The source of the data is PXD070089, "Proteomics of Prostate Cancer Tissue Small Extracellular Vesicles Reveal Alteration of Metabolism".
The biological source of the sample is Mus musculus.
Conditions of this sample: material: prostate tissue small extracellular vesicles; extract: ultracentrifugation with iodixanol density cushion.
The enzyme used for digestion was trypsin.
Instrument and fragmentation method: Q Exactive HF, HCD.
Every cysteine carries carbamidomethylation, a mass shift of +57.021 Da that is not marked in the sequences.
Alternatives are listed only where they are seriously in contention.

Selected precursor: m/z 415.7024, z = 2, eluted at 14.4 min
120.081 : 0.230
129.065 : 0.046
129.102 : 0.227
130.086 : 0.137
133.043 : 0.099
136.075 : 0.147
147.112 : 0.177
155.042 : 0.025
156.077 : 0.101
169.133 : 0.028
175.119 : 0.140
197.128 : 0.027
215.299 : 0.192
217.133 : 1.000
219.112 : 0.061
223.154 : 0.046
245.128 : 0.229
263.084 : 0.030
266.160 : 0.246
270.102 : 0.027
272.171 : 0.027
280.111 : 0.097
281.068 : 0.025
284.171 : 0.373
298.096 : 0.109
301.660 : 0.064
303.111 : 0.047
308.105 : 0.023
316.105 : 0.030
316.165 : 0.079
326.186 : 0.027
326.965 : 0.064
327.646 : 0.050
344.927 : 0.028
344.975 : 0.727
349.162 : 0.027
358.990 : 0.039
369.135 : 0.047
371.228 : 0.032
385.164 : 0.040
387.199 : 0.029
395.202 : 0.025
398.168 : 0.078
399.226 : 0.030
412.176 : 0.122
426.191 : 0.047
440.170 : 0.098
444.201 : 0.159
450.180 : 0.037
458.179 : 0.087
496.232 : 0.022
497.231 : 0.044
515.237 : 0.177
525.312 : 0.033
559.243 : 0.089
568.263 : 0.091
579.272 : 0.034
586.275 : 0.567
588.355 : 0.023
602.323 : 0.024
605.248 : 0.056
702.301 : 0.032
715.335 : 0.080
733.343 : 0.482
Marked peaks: y1 +K (147.112) | y2 +H (284.171) | y3 +C (444.201) | y4 +A (515.237) | y5 +A (586.275) | y6 +F (733.343) | b2 +PF (245.128) | b3 +A (316.165) | b4 +A (387.199) | y1-H2O (129.102) | y1-NH3 (130.086) | y2-H2O (266.160) | y3-H2O (426.191) | y4-H2O (497.231) | a2 (217.133) | FA internal (219.112) | CH-CO internal (270.102) | CH internal (298.096) | AAC internal (303.111) | ACH internal (369.135) | AACH internal (440.170) | FAAC internal (450.180) | immonium F (120.081) | immonium C(cam) (133.043)
Possible identities:
* PFAACHK [99%]
Precursor mass error: -0.3 ppm | Bonds covered: 6 of 6 | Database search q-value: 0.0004 | Neutral mass: 829.390 Da